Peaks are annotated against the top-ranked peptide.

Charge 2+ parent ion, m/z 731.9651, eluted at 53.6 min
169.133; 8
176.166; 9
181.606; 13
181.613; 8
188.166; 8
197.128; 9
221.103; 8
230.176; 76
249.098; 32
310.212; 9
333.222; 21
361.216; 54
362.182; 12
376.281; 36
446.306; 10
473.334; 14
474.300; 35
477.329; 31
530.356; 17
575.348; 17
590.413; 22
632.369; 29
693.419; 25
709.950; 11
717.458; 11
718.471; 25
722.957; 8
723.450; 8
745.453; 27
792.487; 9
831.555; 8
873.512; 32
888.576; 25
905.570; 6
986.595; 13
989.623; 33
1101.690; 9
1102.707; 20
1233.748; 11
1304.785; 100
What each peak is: 376.281 y1, 477.329 y2, 590.413 y3, 718.471 y4, 831.555 y5, 888.576 y6, 989.623 y7, 1102.707 y8, 361.216 b1, 474.300 b2, 575.348 b3, 632.369 b4, 745.453 b5, 873.512 b6, 986.595 b7, 333.222 a1, 446.306 a2, 717.458 a5, 722.957 prec-H2O²⁺, 723.450 prec-NH3²⁺
Possible identities:
#1 [TMT6plex]-MITGIQITK[TMT6plex] - secure
Formula: C60[13C]8H121N13[15N]2O17S
Error: +11.1 ppm
Intensity explained: 54%
Bond coverage: 8 of 8
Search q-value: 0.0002
Taxon: Escherichia coli
Precursor neutral mass: 1461.916 Da
Stretches of unproven order: none

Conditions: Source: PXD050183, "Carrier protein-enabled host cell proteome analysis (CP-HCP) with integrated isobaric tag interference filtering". Biological source: Escherichia coli. Conditions of this sample: strain: DH5-alpha; material: cell lysate digest; medium: LB broth. The digest was prepared with trypsin. Fragmentation by HCD; spectra measured on Orbitrap Fusion.